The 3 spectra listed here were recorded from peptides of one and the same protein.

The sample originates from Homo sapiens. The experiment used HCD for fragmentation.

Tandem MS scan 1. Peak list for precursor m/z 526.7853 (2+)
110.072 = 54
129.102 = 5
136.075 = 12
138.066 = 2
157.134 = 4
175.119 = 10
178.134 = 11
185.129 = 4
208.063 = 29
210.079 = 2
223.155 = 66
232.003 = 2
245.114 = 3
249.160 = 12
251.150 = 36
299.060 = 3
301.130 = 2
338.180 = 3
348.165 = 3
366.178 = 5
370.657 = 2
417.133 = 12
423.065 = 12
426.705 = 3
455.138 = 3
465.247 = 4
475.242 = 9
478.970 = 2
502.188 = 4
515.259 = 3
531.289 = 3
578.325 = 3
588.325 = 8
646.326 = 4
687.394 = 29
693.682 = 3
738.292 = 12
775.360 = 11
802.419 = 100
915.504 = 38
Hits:
1. HIDVIHYR [99%]
Assigned peaks: 110.072 -> immonium H, 136.075 -> immonium Y, 175.119 -> y1+, 223.155 -> a2+, 251.150 -> b2+, 301.130 -> int(HY), 338.180 -> y2+, 348.165 -> b3-H2O+, 366.178 -> b3+, 465.247 -> b4+, 475.242 -> y3+, 578.325 -> b5+, 588.325 -> y4+, 687.394 -> y5+, 802.419 -> y6+, 915.504 -> y7+

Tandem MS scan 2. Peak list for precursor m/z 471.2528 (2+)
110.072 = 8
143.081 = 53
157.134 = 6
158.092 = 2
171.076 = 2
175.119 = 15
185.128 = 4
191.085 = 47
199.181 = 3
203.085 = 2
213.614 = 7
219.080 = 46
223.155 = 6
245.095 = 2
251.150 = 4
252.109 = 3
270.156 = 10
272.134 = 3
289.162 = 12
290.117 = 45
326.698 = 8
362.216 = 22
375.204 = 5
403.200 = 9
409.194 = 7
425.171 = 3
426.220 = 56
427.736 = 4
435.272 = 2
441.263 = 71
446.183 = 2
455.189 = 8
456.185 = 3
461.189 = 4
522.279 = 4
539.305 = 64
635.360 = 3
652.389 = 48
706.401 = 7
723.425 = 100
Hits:
1. SMALIHNR [99%]
Assigned peaks: 110.072 -> immonium H, 157.134 -> int(AL-CO), 158.092 -> y1-NH3+, 175.119 -> y1+, 185.128 -> int(AL), 191.085 -> a2+, 203.085 -> int(MA), 219.080 -> b2+, 223.155 -> int(IH-CO), 251.150 -> int(IH), 252.109 -> int(HN), 270.156 -> y4++, 272.134 -> y2-NH3+, 289.162 -> y2+, 290.117 -> b3+, 326.698 -> y5++, 362.216 -> y6++, 375.204 -> a4+, 403.200 -> b4+, 409.194 -> y3-NH3+, 426.220 -> y3+, 427.736 -> y7++, 435.272 -> int(ALIH), 522.279 -> y4-NH3+, 539.305 -> y4+, 635.360 -> y5-NH3+, 652.389 -> y5+, 706.401 -> y6-NH3+, 723.425 -> y6+

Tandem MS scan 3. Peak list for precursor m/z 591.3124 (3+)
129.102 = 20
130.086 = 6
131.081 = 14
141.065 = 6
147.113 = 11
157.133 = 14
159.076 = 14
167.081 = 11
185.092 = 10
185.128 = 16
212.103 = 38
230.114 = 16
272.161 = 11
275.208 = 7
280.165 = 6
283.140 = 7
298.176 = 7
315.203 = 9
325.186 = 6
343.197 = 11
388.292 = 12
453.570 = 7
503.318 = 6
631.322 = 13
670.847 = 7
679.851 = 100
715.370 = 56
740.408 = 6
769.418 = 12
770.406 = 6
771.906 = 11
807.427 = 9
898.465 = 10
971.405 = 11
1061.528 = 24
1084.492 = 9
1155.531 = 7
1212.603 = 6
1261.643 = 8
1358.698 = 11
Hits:
1. ASALAPSIYEHEDIKK [99%]
Assigned peaks: 129.102 -> y1-H2O+, 130.086 -> y1-NH3+, 131.081 -> a2+, 141.065 -> b2-H2O+, 147.113 -> y1+, 157.133 -> int(AL-CO), 159.076 -> b2+, 167.081 -> int(PS-H2O), 185.092 -> int(PS), 185.128 -> int(AL), 212.103 -> b3-H2O+, 230.114 -> b3+, 272.161 -> int(SAL), 275.208 -> y2+, 280.165 -> int(PSI-H2O), 298.176 -> int(PSI), 315.203 -> a4+, 325.186 -> b4-H2O+, 343.197 -> b4+, 388.292 -> y3+, 503.318 -> y4+, 631.322 -> y10++, 670.847 -> y11-H2O++, 679.851 -> y11++, 715.370 -> y12++, 769.418 -> y6+, 771.906 -> y13++, 807.427 -> y14++, 898.465 -> y7+, 1061.528 -> y8+, 1261.643 -> y10+, 1358.698 -> y11+

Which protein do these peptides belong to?
DNA replication licensing factor MCM4 (MCM4, P33991).

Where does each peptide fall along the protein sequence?
SMALIHNR (336-343), HIDVIHYR (415-422), ASALAPSIYEHEDIKK (463-478).

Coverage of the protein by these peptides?
32 of the 863 residues, or 4%.